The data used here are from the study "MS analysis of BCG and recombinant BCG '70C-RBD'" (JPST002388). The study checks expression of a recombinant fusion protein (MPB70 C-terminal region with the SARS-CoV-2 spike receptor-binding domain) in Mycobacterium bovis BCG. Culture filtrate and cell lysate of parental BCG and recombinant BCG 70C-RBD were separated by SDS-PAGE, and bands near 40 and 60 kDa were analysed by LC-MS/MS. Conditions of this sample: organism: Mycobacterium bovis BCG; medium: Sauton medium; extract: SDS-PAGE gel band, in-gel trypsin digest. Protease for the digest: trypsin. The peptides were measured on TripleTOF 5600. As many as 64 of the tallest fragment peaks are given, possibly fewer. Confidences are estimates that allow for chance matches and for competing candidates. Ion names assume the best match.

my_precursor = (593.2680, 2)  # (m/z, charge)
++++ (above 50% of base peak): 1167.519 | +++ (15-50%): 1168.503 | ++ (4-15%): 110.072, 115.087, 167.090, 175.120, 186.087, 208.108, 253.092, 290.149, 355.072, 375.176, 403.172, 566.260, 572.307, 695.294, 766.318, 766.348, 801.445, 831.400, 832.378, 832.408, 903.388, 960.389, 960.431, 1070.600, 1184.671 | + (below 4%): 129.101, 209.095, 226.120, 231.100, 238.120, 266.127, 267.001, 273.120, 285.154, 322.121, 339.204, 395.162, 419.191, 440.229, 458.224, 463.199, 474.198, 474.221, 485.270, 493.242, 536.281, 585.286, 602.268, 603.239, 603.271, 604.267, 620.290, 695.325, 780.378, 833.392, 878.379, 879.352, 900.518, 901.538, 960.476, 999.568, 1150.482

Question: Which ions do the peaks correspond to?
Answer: 175.12 -> y1, 290.15 -> y2, 419.19 -> y3, 566.26 -> y4, 695.29 -> y5, 766.35 -> y6, 903.39 -> y7, 960.43 -> y8, 226.12 -> b2, 620.29 -> b6, 273.12 -> y2-17, 208.11 -> b2-18, 209.10 -> b2-17, 403.17 -> b4-17, 474.22 -> b5-17, 602.27 -> b6-18, 375.18 -> b7-18(2+), 878.38 -> b8-18, 879.35 -> b8-17, 266.13 -> internal GHA, 110.07 -> immonium H

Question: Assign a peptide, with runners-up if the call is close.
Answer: QPGHAEFEDR
Probability: 0.99